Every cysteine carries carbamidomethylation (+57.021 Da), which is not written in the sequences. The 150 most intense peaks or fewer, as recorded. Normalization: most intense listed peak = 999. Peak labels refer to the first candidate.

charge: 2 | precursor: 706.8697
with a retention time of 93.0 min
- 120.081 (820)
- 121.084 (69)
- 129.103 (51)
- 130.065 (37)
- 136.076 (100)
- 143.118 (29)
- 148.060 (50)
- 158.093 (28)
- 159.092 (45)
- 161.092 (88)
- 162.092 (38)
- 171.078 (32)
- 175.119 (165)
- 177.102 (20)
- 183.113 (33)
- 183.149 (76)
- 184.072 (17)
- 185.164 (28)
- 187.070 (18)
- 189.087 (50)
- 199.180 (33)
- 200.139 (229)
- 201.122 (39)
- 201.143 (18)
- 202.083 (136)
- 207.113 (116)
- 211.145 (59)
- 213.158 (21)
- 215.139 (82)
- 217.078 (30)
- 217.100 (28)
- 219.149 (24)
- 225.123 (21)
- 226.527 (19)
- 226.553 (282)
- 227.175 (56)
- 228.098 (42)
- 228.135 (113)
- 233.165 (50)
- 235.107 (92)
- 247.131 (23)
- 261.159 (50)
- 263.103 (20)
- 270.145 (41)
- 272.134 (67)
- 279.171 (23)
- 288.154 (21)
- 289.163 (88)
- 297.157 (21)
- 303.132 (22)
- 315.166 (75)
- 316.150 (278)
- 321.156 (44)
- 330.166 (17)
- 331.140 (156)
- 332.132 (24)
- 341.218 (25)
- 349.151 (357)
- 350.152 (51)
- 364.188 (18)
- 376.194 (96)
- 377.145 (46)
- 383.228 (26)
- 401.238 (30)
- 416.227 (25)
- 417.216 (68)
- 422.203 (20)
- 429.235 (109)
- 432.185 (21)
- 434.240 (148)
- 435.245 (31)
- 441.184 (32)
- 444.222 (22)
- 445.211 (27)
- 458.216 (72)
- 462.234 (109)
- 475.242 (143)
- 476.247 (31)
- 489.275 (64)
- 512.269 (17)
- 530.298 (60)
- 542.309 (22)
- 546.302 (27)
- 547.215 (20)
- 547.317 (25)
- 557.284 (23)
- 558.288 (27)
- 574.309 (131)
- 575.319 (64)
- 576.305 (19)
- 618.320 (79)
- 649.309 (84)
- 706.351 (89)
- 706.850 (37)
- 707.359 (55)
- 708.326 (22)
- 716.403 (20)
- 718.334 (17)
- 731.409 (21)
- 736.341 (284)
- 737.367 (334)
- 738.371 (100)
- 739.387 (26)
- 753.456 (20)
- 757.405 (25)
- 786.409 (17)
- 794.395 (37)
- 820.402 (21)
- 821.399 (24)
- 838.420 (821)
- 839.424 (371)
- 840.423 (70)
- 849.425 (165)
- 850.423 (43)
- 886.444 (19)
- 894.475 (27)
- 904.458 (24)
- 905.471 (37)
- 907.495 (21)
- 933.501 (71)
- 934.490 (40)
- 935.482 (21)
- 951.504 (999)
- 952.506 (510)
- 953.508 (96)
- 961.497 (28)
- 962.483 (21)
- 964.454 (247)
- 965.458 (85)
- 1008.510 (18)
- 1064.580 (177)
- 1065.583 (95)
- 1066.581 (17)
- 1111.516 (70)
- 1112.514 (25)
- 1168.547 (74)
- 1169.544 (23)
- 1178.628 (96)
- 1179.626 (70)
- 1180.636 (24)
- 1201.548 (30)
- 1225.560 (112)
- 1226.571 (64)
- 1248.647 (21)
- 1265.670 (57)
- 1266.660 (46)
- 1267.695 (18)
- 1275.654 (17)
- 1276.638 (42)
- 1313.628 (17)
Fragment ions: 175.12 = y(1) +R, 289.16 = y(2) +N, 475.24 = y(3) +W, 574.31 = y(4) +V, 737.37 = y(5) +Y, 838.42 = y(6) +T, 951.50 = y(7) +L, 1064.58 = y(8) +I, 1178.63 = y(9) +N, 1265.67 = y(10) +S, 235.11 = b(2) +FS, 349.15 = b(3) +N, 462.23 = b(4) +I, 575.32 = b(5) +L, 158.09 = y(1)-NH3, 272.13 = y(2)-NH3, 458.22 = y(3)-NH3, 557.28 = y(4)-NH3, 820.40 = y(6)-H2O, 821.40 = y(6)-NH3, 933.50 = y(7)-H2O, 1248.65 = y(10)-NH3, 331.14 = b(3)-H2O, 444.22 = b(4)-H2O, 445.21 = b(4)-NH3, 558.29 = b(5)-NH3, 207.11 = a(2), 321.16 = a(3), 434.24 = a(4), 184.07 = SN-H2O internal, 199.18 = IL-CO internal, 200.14 = NI-CO internal, 202.08 = SN internal, 215.14 = LT internal, 227.18 = IL internal, 228.14 = NI internal, 297.16 = SNI-H2O internal, 315.17 = SNI internal, 341.22 = NIL internal, 364.19 = TYV internal, 120.08 = imm(F), 136.08 = imm(Y), 159.09 = imm(W), 121.08 = imm(F) isotope, 201.14 = NI-CO internal isotope, 350.15 = b(3) isotope, 435.25 = a(4) isotope, 476.25 = y(3) isotope, 738.37 = y(5) isotope, 839.42 = y(6) isotope, 840.42 = y(6) 2nd isotope, 952.51 = y(7) isotope, 953.51 = y(7) 2nd isotope, 1065.58 = y(8) isotope, 1066.58 = y(8) 2nd isotope, 1179.63 = y(9) isotope, 1180.64 = y(9) 2nd isotope
Candidate: FSNILTYVWNR
Estimated probability: 99%
Other candidates: none
Mods: none | Molecular formula: C67H97N17O17 | Calculated monoisotopic mass: 1411.7248 Da | Intensity explained: 63% | Bond coverage: 10 of 10 | Protein match: Ferrous iron transport protein B (Ferpe_0793, H9UBL6) | Taxon: Fervidobacterium pennivorans

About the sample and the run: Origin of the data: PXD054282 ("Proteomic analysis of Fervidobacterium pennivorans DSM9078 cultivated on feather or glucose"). Source organism: Fervidobacterium pennivorans DSM 9078. Sample conditions: strain: DSM 9078; genome: CP003260. The digestion used trypsin. The instrument in this experiment was Orbitrap Exploris 480.